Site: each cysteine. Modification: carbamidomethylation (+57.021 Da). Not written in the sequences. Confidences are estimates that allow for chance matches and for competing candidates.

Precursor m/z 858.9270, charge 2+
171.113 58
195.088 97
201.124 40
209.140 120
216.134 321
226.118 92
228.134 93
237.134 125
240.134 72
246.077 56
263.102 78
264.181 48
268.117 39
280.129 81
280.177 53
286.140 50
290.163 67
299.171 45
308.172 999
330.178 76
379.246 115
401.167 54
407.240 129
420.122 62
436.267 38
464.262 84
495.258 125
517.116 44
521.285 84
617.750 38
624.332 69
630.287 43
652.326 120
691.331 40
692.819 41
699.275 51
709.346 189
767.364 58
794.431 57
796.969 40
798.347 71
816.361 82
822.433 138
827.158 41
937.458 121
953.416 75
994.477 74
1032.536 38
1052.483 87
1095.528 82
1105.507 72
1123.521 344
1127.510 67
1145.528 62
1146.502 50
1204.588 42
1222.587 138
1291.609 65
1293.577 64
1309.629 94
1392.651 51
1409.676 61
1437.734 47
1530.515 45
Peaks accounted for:
y(2) +NF: 280.129
y(4) +SK: 495.258
y(14): 1409.676
b(2) +LG: 171.113
b(3) +H: 308.172
b(4) +V: 407.240
b(5) +G: 464.262
b(6) +G: 521.285
b(7) +M: 652.326
b(8) +G: 709.346
b(9) +I: 822.433
b(10) +D: 937.458
b(11) +G: 994.477
b(12) +E: 1123.521
b(13) +V: 1222.587
b(14) +S: 1309.629
y(2)-17: 263.102
y(13)-17: 1293.577
y(14)-17: 1392.651
b(3)-18: 290.163
b(8)-18: 691.331
b(12)-18: 1105.507
b(13)-18: 1204.588
b(14)-18: 1291.609
a(3): 280.177
a(4): 379.246
a(5): 436.267
a(7): 624.332
a(9): 794.431
a(12): 1095.528
int GH: 195.088
int HV-28: 209.140
int SK: 216.134
int HV: 237.134
int GID: 286.140
int SKN: 330.178
int DGEV: 401.167
Possible identities: {"LGHVGGMGIDGEVSKNF": 0.90}
Modified residues: none
Elemental formula: C74H117N21O24S
Precursor error: +5.4 ppm
Intensity explained: 75%
Bonds covered: 14 of 16
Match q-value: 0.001
Protein: Dihydrolipoyl dehydrogenase, mitochondrial (dld-1, O17953)
Species: Caenorhabditis elegans

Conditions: Derived from Caenorhabditis elegans. Sample conditions: strain: syp-4::ha(ie29); gfp::cosa-1(meIs8); genotype: HA-tagged SYP-4, GFP-tagged COSA-1; material: meiotic nuclei from germline; time: young adult (48 hours after L1); medium: peptone-enriched nematode growth medium with E. coli OP50; treatment: bait: anti-HA antibody (SYP-4::HA); extract: anti-HA immunoprecipitation, in-gel digestion. enzyme=chymotrypsin.